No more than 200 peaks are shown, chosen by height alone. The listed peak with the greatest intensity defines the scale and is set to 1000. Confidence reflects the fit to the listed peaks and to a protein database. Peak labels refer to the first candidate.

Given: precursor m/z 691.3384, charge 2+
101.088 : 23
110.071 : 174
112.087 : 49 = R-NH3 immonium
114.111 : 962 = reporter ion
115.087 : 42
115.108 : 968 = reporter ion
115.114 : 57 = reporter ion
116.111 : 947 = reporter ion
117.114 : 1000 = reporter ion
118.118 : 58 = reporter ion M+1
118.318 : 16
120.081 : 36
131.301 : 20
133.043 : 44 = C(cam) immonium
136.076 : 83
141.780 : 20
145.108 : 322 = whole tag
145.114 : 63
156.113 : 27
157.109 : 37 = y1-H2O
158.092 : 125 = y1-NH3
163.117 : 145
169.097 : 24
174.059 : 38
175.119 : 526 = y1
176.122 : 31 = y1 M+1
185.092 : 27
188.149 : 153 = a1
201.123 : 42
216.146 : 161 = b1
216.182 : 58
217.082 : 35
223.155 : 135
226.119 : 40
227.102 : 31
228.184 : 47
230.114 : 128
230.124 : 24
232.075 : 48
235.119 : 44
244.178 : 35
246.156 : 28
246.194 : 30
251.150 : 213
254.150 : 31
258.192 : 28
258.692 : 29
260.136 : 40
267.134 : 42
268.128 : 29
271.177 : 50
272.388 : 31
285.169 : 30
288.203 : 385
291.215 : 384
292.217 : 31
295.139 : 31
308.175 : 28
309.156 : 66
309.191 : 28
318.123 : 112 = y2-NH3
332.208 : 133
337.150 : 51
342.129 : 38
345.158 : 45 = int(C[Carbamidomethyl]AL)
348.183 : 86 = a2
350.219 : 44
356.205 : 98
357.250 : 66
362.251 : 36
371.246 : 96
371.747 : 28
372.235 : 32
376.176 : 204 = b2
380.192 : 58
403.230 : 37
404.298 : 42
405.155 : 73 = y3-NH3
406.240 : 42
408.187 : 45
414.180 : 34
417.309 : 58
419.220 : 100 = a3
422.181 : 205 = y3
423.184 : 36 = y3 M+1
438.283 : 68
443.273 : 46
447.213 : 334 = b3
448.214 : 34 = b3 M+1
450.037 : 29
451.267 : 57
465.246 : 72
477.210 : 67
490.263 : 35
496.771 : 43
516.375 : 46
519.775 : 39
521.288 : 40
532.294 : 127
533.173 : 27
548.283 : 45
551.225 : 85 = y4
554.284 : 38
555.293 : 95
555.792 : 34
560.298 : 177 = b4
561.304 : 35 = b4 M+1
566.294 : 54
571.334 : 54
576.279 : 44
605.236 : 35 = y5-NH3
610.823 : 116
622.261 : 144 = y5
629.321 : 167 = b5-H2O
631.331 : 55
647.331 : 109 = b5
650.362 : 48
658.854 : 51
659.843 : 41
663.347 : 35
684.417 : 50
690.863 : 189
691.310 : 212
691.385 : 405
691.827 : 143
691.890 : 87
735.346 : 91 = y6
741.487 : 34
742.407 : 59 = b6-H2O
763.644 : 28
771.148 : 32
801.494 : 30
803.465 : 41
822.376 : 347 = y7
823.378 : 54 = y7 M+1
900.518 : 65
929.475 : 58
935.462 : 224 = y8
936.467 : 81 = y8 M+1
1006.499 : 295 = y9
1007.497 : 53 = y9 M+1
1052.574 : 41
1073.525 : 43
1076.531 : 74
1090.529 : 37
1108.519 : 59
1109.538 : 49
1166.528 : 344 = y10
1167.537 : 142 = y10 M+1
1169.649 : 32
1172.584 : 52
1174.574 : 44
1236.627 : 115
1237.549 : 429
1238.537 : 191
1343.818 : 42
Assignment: [iTRAQ4plex]-AC[Carbamidomethyl]ALSIAESC[Carbamidomethyl]R [99%]
Mods: an iTRAQ 4-plex tag on the N-terminus, carbamidomethylation on C2 and carbamidomethylation on C10; Theoretical neutral mass: 1380.6612 Da; Share of listed intensity explained: 54%; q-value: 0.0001; Source protein: Succinate dehydrogenase [ubiquinone] flavoprotein subunit, mitochondrial (Sdha, Q8K2B3); Residues: 466-476; Precursor neutral mass: 1380.662 Da; Stretches of unproven order: S9-C10

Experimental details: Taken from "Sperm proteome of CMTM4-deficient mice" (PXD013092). Material from Mus musculus was analysed. The sample: material: sperm; itraq mix: Cmtm4 knockout and wild type. The proteins had been digested by trypsin. What were the spectra measured on? Q Exactive.